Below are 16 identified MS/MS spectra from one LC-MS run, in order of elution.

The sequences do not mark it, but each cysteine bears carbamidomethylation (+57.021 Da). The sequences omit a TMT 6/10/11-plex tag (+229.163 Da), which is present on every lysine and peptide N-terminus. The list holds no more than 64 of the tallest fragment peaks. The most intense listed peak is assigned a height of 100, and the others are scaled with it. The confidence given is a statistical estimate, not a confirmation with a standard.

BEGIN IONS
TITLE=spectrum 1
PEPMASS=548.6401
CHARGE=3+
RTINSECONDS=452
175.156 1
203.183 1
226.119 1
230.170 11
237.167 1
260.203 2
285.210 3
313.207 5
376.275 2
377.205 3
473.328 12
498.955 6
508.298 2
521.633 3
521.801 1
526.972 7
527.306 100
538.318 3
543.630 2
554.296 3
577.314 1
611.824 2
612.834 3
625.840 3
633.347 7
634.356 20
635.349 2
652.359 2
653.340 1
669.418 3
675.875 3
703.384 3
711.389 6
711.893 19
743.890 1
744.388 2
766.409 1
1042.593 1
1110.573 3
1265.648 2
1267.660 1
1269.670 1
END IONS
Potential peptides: {"M[+15.9949]PQNNQGRPK": "90%"}
Identified fragments:
376.275,y_1
473.328,y_2
237.167,y_2++
1042.593,y_7
521.801,y_7++
634.356,y_9++
377.205,b_1
669.418,y_4-NH3
577.314,y_8-NH3++
625.840,y_9-NH3++
538.318,b_3-CH4SO
652.359,b_4-CH4SO
527.306,precursor-CH4SO+++
230.170,intact tag

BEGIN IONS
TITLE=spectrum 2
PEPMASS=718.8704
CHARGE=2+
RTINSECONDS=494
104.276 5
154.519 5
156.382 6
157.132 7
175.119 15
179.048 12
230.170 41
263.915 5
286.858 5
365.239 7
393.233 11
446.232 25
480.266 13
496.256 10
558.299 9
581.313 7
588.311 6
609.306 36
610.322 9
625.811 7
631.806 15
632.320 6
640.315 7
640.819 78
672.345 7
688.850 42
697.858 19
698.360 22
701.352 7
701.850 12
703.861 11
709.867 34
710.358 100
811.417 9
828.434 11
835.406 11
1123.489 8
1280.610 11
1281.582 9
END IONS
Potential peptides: {"YSEPERPSSR": "99%"}
Identified fragments:
175.119,y_1
446.232,y_4
828.434,y_7
393.233,b_1
480.266,b_2
609.306,b_3
835.406,b_5
496.256,b_6++
631.806,b_9++
811.417,y_7-NH3
365.239,a_1
581.313,a_3
709.867,precursor-H2O++
710.358,precursor-NH3++
230.170,intact tag

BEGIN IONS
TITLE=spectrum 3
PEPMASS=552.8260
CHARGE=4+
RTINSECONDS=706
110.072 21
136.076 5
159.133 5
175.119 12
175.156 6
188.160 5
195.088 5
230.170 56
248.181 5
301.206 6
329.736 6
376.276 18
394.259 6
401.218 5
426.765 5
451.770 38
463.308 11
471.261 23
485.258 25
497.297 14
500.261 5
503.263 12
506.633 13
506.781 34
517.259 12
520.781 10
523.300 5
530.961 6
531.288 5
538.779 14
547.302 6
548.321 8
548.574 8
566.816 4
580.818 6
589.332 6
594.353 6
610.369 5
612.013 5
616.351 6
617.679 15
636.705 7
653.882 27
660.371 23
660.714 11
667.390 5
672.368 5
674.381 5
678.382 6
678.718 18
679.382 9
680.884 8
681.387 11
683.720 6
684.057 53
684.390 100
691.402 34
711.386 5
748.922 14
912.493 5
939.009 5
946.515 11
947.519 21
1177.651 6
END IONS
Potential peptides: {"AKEDSGNKPMSK": "99%"}
Identified fragments:
376.276,y_1
463.308,y_2
594.353,y_3
691.402,y_4
610.369,y_7++
653.882,y_8++
711.386,y_9++
636.705,y_11+++
301.206,b_1
329.736,b_2++
394.259,b_3++
451.770,b_4++
580.818,b_7++
506.633,b_8+++
674.381,y_4-NH3
548.321,precursor-H2O++++
548.574,precursor-NH3++++
230.170,intact tag

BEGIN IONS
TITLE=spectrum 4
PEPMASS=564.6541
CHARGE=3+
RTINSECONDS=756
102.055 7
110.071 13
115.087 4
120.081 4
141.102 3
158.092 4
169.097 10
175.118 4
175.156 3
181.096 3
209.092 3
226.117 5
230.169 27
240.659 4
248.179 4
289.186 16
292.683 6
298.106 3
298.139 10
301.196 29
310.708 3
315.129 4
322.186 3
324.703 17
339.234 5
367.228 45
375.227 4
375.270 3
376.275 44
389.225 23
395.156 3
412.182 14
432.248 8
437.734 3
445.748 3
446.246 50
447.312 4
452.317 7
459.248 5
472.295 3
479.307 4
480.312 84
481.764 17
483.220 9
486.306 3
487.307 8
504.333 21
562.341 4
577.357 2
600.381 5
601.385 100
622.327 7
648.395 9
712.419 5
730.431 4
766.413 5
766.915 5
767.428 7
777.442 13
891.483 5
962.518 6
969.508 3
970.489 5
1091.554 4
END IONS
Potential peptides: {"HIPAENAEPQK": "99%"}
Identified fragments:
376.275,y_1
504.333,y_2
601.385,y_3
301.196,y_3++
730.431,y_4
367.228,b_1
480.312,b_2
240.659,b_2++
289.186,b_3++
648.395,b_4
324.703,b_4++
777.442,b_5
389.225,b_5++
891.483,b_6
446.246,b_6++
962.518,b_7
481.764,b_7++
487.307,y_2-NH3
292.683,y_3-NH3++
712.419,y_4-H2O
437.734,b_6-NH3++
339.234,a_1
452.317,a_2
141.102,internal PA-CO
169.097,internal PA
226.117,internal PQ
298.139,internal PAE
315.129,internal AEN
412.182,internal PAEN
483.220,internal PAENA
102.055,imm(E)
110.071,imm(H)
230.169,intact tag

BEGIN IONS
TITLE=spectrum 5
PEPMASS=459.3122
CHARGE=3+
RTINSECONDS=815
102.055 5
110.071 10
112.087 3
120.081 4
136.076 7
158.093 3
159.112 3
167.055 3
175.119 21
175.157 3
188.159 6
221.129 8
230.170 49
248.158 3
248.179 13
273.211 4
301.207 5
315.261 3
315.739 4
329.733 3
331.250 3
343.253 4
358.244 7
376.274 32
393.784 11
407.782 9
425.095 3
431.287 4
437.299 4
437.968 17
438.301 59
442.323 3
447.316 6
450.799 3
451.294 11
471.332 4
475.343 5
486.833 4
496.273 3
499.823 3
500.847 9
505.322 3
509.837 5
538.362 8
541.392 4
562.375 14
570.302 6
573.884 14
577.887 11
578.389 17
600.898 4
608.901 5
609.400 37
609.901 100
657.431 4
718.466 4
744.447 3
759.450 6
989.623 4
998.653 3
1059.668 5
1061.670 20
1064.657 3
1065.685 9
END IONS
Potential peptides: {"AKGVSVK": "99%"}
Identified fragments:
376.274,y_1
475.343,y_2
562.375,y_3
718.466,y_5
538.362,y_6++
301.207,b_1
329.733,b_2++
358.244,b_3++
407.782,b_4++
451.294,b_5++
273.211,a_1
230.170,intact tag

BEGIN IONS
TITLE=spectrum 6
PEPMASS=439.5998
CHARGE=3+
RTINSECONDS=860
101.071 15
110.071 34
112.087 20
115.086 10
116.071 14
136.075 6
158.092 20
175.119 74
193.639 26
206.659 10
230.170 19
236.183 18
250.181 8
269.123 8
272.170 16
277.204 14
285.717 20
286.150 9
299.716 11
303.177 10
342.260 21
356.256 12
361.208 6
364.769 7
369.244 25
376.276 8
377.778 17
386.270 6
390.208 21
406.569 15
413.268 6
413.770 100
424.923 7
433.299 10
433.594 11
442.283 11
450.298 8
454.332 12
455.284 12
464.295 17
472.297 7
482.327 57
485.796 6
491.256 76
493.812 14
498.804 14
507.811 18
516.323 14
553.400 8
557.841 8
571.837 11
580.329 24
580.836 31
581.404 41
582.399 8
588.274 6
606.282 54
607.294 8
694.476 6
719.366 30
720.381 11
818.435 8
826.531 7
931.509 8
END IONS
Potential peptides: {"RLVLDTSQR": "99%"}
Identified fragments:
175.119,y_1
303.177,y_2
390.208,y_3
491.256,y_4
606.282,y_5
719.366,y_6
818.435,y_7
931.509,y_8
386.270,b_1
193.639,b_1++
250.181,b_2++
299.716,b_3++
356.256,b_4++
826.531,b_5
413.770,b_5++
464.295,b_6++
507.811,b_7++
571.837,b_8++
158.092,y_1-NH3
286.150,y_2-NH3
588.274,y_5-H2O
482.327,b_2-NH3
694.476,b_4-NH3
455.284,b_6-H2O++
498.804,b_7-H2O++
433.594,precursor-H2O+++
101.071,imm(Q)
112.087,imm(R-NH3)
230.170,intact tag

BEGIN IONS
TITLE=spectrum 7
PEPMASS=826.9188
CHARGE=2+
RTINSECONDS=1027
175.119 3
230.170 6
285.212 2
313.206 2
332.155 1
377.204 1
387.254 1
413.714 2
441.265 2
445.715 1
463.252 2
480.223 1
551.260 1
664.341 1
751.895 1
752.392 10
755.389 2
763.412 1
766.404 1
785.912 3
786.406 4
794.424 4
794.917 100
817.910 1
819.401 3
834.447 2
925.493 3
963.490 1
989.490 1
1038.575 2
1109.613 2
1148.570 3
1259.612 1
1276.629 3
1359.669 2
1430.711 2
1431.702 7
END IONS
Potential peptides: {"M[+15.9949]QGQEAVLAMSSR": "90%"}
Identified fragments:
175.119,y_1
480.223,y_4
551.260,y_5
664.341,y_6
763.412,y_7
834.447,y_8
963.490,y_9
1148.570,y_11
1276.629,y_12
377.204,b_1
989.490,b_7
332.155,y_3-NH3
1259.612,y_12-NH3
441.265,b_2-CH4SO
755.389,b_5-CH4SO
925.493,b_7-CH4SO
1038.575,b_8-CH4SO
1109.613,b_9-CH4SO
794.917,precursor-CH4SO++
817.910,precursor-H2O++
230.170,intact tag

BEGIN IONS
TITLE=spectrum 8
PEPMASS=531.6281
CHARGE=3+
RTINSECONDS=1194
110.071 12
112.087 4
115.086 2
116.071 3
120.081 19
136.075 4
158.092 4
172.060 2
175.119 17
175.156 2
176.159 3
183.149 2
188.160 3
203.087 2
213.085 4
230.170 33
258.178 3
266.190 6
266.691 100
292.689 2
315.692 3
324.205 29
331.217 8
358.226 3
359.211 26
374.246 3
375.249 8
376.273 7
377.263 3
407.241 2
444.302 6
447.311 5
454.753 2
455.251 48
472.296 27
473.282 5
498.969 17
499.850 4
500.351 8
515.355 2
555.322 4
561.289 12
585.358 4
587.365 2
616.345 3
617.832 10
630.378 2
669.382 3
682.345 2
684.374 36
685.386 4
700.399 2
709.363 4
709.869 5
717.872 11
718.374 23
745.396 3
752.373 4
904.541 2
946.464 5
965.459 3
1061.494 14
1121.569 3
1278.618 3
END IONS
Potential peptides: {"ELPDFDDKR": "99%"}
Identified fragments:
175.119,y_1
266.691,y_2++
324.205,y_3++
455.251,y_5++
1121.569,y_7
561.289,y_7++
617.832,y_8++
359.211,b_1
472.296,b_2
684.374,b_4
946.464,b_6
1061.494,b_7
158.092,y_1-NH3
258.178,y_2-NH3++
630.378,y_3-NH3
315.692,y_3-NH3++
745.396,y_4-NH3
331.217,a_1
444.302,a_2
213.085,internal PD
112.087,imm(R-NH3)
120.081,imm(F)
230.170,intact tag

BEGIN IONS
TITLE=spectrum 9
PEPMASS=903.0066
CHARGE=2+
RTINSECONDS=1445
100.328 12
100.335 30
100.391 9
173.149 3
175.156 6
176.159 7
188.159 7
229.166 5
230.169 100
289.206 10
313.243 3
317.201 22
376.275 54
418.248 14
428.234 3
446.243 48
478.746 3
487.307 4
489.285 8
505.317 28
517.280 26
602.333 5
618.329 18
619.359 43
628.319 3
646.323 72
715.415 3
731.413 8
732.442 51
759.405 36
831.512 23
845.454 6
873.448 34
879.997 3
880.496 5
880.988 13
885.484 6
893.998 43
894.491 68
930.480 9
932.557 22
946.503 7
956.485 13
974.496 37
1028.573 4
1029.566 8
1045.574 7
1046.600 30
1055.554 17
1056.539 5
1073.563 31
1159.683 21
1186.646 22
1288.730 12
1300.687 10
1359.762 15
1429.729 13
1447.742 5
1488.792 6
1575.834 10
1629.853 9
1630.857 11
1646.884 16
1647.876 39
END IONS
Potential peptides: {"SEAELNTVLNEK": "99%"}
Identified fragments:
376.275,y_1
505.317,y_2
619.359,y_3
732.442,y_4
831.512,y_5
932.557,y_6
1046.600,y_7
1159.683,y_8
1288.730,y_9
1359.762,y_10
1488.792,y_11
317.201,b_1
446.243,b_2
517.280,b_3
646.323,b_4
759.405,b_5
873.448,b_6
974.496,b_7
1073.563,b_8
1186.646,b_9
1300.687,b_10
1429.729,b_11
487.307,y_2-H2O
602.333,y_3-NH3
715.415,y_4-NH3
1029.566,y_7-NH3
428.234,b_2-H2O
956.485,b_7-H2O
1055.554,b_8-H2O
1056.539,b_8-NH3
289.206,a_1
418.248,a_2
489.285,a_3
618.329,a_4
731.413,a_5
845.454,a_6
946.503,a_7
1045.574,a_8
893.998,precursor-H2O++
894.491,precursor-NH3++
230.169,intact tag

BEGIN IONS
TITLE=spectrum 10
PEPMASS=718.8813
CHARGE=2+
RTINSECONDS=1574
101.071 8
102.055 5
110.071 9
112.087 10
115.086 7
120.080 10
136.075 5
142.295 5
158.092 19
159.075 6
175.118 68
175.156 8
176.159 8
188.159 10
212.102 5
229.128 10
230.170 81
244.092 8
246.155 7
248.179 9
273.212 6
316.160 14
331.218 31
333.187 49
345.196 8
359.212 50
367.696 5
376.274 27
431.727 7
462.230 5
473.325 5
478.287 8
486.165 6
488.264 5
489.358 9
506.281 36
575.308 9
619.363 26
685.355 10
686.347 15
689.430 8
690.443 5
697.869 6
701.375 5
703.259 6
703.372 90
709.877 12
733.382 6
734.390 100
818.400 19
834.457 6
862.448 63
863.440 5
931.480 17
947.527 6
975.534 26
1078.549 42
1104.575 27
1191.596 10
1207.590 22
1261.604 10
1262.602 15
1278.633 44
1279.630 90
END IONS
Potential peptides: {"EFLDQLESAR": "99%"}
Identified fragments:
175.118,y_1
246.155,y_2
333.187,y_3
462.230,y_4
575.308,y_5
703.372,y_6
818.400,y_7
931.480,y_8
1078.549,y_9
359.212,b_1
506.281,b_2
619.363,b_3
734.390,b_4
862.448,b_5
975.534,b_6
1104.575,b_7
1191.596,b_8
158.092,y_1-NH3
229.128,y_2-NH3
316.160,y_3-NH3
685.355,y_6-H2O
686.347,y_6-NH3
331.218,a_1
478.287,a_2
834.457,a_5
709.877,precursor-H2O++
159.075,internal SA
244.092,internal DQ
101.071,imm(Q)
102.055,imm(E)
112.087,imm(R-NH3)
120.080,imm(F)
230.170,intact tag

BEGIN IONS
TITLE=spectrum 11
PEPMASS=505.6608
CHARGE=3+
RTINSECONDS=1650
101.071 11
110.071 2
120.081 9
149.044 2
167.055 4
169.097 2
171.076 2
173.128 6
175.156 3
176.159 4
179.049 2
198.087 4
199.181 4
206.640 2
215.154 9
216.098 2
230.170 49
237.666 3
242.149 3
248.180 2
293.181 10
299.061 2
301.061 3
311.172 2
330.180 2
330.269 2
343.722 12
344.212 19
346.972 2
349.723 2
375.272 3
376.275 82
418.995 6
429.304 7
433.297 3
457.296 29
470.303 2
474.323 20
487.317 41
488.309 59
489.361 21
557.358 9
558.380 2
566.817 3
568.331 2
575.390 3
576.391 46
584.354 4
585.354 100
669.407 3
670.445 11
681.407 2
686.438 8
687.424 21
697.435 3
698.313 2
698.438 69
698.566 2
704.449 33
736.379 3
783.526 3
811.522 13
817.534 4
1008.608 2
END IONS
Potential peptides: {"NIQLIQSIK": "99%"}
Identified fragments:
376.275,y_1
489.361,y_2
576.391,y_3
704.449,y_4
817.534,y_5
344.212,b_1
457.296,b_2
585.354,b_3
698.438,b_4
811.522,b_5
558.380,y_3-H2O
686.438,y_4-H2O
687.424,y_4-NH3
343.722,y_4-H2O++
568.331,b_3-NH3
681.407,b_4-NH3
1008.608,b_7-H2O
429.304,a_2
557.358,a_3
670.445,a_4
783.526,a_5
198.087,internal QS-H2O
216.098,internal QS
242.149,internal IQ
101.071,imm(Q)
230.170,intact tag

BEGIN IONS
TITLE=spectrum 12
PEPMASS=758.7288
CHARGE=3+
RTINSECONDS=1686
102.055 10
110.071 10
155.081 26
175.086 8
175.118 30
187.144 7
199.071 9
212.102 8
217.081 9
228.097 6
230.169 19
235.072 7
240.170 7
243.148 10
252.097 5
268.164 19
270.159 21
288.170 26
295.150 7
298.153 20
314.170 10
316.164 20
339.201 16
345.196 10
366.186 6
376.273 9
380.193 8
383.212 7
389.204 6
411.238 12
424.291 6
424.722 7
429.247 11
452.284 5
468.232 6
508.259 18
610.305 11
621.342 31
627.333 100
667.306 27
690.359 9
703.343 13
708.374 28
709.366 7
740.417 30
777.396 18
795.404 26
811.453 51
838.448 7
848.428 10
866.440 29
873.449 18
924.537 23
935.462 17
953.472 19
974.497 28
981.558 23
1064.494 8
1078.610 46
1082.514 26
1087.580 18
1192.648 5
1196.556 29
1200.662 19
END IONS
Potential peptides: {"DYLSSASENPGLALPFAHR": "99%"}
Identified fragments:
175.118,y_1
383.212,y_3
627.333,y_5
314.170,y_5++
740.417,y_6
811.453,y_7
924.537,y_8
981.558,y_9
1078.610,y_10
1192.648,y_11
345.196,b_1
508.259,b_2
621.342,b_3
708.374,b_4
795.404,b_5
866.440,b_6
953.472,b_7
1082.514,b_8
1196.556,b_9
295.150,y_2-NH3
366.186,y_3-NH3
610.305,y_5-NH3
690.359,b_4-H2O
777.396,b_5-H2O
848.428,b_6-H2O
935.462,b_7-H2O
838.448,a_6
155.081,internal PG
199.071,internal SE-H2O
212.102,internal NP
217.081,internal SE
268.164,internal PGL
316.164,internal PFA
339.201,internal PGLA
429.247,internal ALPF
452.284,internal PGLAL
102.055,imm(E)
110.071,imm(H)
230.169,intact tag

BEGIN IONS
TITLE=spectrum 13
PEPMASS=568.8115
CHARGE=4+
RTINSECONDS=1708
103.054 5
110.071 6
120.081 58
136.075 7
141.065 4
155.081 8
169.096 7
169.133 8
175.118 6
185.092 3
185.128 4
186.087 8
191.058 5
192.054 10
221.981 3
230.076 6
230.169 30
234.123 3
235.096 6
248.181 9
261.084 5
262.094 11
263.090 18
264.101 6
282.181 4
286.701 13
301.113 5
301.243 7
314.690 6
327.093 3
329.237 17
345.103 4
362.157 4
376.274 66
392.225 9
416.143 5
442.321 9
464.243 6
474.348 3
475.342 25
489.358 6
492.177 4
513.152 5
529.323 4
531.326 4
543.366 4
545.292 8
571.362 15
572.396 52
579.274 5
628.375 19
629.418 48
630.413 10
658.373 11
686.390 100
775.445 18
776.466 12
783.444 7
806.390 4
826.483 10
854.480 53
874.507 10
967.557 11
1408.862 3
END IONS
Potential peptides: {"VLEDPAIANDDNFGPVK": "99%"}
Identified fragments:
376.274,y_1
475.342,y_2
572.396,y_3
286.701,y_3++
629.418,y_4
329.237,b_1
442.321,b_2
571.362,b_3
686.390,b_4
783.444,b_5
854.480,b_6
967.557,b_7
301.243,a_1
543.366,a_3
826.483,a_6
155.081,internal GP
169.096,internal PA
185.128,internal AI
186.087,internal AN
230.076,internal ND
282.181,internal PAI
301.113,internal AND
345.103,internal NDD
416.143,internal ANDD
120.081,imm(F)
230.169,intact tag

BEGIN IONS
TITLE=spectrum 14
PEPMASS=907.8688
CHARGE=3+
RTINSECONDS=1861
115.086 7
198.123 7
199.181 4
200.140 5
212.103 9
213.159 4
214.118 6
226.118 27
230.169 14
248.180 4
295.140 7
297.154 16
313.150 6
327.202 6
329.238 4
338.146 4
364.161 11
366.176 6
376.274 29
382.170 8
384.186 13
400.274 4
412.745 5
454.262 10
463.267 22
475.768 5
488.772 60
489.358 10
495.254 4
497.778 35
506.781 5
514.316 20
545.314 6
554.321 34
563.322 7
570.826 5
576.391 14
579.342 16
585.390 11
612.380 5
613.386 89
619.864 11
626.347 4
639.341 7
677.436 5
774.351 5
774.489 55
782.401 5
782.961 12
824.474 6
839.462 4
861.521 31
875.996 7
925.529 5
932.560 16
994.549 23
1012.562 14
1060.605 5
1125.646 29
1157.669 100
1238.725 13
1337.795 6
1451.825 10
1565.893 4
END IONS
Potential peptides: {"VANVPNTSLIVNIPQASPTSIK": "99%"}
Identified fragments:
376.274,y_1
489.358,y_2
576.391,y_3
677.436,y_4
774.489,y_5
861.521,y_6
932.560,y_7
1060.605,y_8
1157.669,y_9
579.342,y_9++
329.238,b_1
400.274,b_2
514.316,b_3
613.386,b_4
824.474,b_6
925.529,b_7
1012.562,b_8
1125.646,b_9
1238.725,b_10
1337.795,b_11
1451.825,b_12
570.826,y_9-NH3++
994.549,b_8-H2O
585.390,a_4
198.123,internal PQ-CO
212.103,internal PN
213.159,internal IV
214.118,internal NV
226.118,internal PQ
295.140,internal PNT-H2O
297.154,internal PQA
313.150,internal PNT
327.202,internal IVN
384.186,internal PQAS
626.347,internal PNTSLI
230.169,intact tag

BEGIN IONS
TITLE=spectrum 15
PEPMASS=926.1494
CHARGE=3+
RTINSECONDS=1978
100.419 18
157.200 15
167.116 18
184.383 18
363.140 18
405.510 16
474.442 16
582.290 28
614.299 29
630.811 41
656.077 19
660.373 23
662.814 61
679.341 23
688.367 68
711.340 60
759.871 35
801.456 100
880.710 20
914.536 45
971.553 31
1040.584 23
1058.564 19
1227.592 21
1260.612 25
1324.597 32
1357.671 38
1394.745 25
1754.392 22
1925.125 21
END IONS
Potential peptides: {"SLEEILGSISPPPPPAM[+15.9949]TNEAGAPR": "90%"}
Identified fragments:
1227.592,y_12
614.299,y_12++
662.814,y_13++
711.340,y_14++
759.871,y_15++
688.367,b_4
801.456,b_5
914.536,b_6
971.553,b_7
582.290,y_6-H2O
679.341,y_14-CH4SO++
1040.584,b_8-H2O
660.373,a_4

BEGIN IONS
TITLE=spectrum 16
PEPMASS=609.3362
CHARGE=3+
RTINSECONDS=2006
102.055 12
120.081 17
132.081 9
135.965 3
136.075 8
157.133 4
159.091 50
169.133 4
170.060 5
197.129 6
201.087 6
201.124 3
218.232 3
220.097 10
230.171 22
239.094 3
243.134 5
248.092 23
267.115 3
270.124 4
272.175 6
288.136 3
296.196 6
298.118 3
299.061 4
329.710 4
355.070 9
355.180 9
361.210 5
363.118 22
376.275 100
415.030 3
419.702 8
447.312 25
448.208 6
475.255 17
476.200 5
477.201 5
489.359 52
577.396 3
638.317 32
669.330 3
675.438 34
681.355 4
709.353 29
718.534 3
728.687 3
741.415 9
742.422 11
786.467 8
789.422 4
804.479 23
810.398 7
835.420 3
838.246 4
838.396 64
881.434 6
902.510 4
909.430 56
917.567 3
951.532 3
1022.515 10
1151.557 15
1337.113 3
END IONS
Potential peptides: {"MNYAEAIEWLK": "99%"}
Identified fragments:
376.275,y_1
489.359,y_2
675.438,y_3
804.479,y_4
917.567,y_5
361.210,b_1
475.255,b_2
638.317,b_3
709.353,b_4
838.396,b_5
909.430,b_6
1022.515,b_7
1151.557,b_8
329.710,y_3-NH3++
786.467,y_4-H2O
681.355,a_4
810.398,a_5
881.434,a_6
201.087,internal AE
243.134,internal IE
102.055,imm(E)
136.075,imm(Y)
159.091,imm(W)
230.171,intact tag

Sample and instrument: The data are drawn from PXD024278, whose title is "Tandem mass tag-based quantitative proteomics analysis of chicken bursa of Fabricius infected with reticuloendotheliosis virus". Origin (species): Gallus gallus. Sample details: strain: specific-pathogen-free chicken; material: bursa of Fabricius; fraction: 5. The sample was digested using trypsin. The measurements used Q Exactive Plus as the mass spectrometer and HCD for fragmentation.